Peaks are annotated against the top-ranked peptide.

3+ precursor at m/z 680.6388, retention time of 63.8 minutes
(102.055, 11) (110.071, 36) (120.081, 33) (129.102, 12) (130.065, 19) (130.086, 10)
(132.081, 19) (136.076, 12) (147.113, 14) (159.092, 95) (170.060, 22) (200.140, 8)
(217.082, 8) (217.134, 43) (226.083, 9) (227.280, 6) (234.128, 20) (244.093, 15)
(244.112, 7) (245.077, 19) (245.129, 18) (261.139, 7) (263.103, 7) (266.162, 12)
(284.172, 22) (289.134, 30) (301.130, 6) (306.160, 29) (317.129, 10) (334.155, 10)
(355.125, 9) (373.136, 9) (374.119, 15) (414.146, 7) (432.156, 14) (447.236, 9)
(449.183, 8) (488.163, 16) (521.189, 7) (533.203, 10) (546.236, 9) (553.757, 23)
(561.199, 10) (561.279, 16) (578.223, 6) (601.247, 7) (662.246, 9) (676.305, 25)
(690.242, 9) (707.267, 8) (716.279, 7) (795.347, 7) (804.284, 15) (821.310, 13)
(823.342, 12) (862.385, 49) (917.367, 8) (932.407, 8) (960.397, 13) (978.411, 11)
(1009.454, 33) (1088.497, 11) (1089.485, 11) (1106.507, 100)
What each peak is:
| m/z | ion |
|---|---|
| 102.06 | imm. E |
| 110.07 | imm. H |
| 120.08 | imm. F |
| 129.10 | y1-H2O |
| 130.09 | y1-NH3 |
| 136.08 | imm. Y |
| 147.11 | y1 |
| 159.09 | imm. W |
| 217.08 | DE-CO internal |
| 217.13 | PF-CO internal |
| 226.08 | EN-H2O internal |
| 244.09 | EN internal |
| 245.08 | DE internal |
| 245.13 | PF internal |
| 263.10 | FD internal |
| 266.16 | y2-H2O |
| 284.17 | y2 |
| 301.13 | YH internal |
| 306.16 | a2 |
| 334.16 | b2 |
| 355.13 | EEN-H2O internal |
| 373.14 | EEN internal |
| 374.12 | DEE internal |
| 447.24 | y3 |
| 449.18 | b3 |
| 488.16 | DEEN internal |
| 521.19 | FDEE internal |
| 546.24 | PFWD internal |
| 553.76 | y8^2 |
| 561.28 | y4 |
| 578.22 | b4 |
| 676.31 | y5 |
| 707.27 | b5 |
| 804.28 | b6-NH3 |
| 821.31 | b6 |
| 823.34 | PFWDNY internal |
| 862.39 | y6 |
| 917.37 | b7-NH3 |
| 1009.45 | y7 |
| 1088.50 | y8-H2O |
| 1089.49 | y8-NH3 |
| 1106.51 | y8 |
Suggested sequence: WFDEENIPFWDNYHK
Match confidence: near certain
Mods: none; Formula: C98H122N22O27; Theoretical neutral mass: 2038.8850 Da; Bond coverage: 13 of 14; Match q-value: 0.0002; Neutral mass: 2038.895 Da; Specificity: one end was not made by the enzyme

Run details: enzyme=trypsin. The spectra were recorded with HCD fragmentation.